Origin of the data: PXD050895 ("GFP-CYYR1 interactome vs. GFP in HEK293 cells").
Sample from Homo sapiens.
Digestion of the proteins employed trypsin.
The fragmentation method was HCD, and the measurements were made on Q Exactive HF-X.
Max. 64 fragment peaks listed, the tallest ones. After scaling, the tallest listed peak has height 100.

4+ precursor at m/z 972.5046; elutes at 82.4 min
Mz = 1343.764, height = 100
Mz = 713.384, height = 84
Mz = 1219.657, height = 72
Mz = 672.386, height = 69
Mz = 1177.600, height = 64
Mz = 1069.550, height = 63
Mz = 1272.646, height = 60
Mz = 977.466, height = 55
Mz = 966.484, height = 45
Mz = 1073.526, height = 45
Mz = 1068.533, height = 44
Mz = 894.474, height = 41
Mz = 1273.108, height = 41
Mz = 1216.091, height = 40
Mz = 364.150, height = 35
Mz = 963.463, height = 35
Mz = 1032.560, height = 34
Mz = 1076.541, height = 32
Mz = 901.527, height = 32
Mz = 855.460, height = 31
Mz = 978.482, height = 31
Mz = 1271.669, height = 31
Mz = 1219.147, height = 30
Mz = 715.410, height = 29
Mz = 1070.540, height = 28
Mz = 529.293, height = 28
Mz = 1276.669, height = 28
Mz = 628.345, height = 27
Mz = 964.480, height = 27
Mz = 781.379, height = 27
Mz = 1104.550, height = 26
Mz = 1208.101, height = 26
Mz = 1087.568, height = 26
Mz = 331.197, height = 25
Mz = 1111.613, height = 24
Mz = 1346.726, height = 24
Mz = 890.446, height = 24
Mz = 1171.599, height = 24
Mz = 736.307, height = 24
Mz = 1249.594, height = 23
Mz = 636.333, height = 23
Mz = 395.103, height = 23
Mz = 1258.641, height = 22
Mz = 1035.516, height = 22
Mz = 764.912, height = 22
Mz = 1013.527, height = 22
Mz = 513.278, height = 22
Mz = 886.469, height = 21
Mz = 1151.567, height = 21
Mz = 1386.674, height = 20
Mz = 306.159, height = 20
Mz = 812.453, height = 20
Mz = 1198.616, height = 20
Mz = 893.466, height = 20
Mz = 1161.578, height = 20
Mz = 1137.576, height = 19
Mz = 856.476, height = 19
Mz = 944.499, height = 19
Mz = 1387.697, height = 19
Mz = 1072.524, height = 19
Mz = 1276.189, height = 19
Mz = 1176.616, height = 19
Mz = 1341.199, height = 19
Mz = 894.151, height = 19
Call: RVEQPLYGLDGSAAKEATEEQSALPTLMSVMLAKPR 0.90
Elemental formula: C168H280N46O55S2
Calculated monoisotopic mass: 3885.9969 Da
Precursor mass error: -1.9 ppm
Intensity explained: 24%
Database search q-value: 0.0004
Protein match: Serine/threonine-protein kinase tousled-like 2 (TLK2, Q86UE8)
Precursor neutral mass: 3885.989 Da
Annotation:
b4 513.278
b15(3+) 529.293
y12(2+) 672.386
b7 886.469
b17(2+) 893.466
y8 901.527
y27(3+) 944.499
y9 1032.560
b10 1171.599
b23(2+) 1216.091
b24(2+) 1272.646
y12 1343.764
b13 1386.674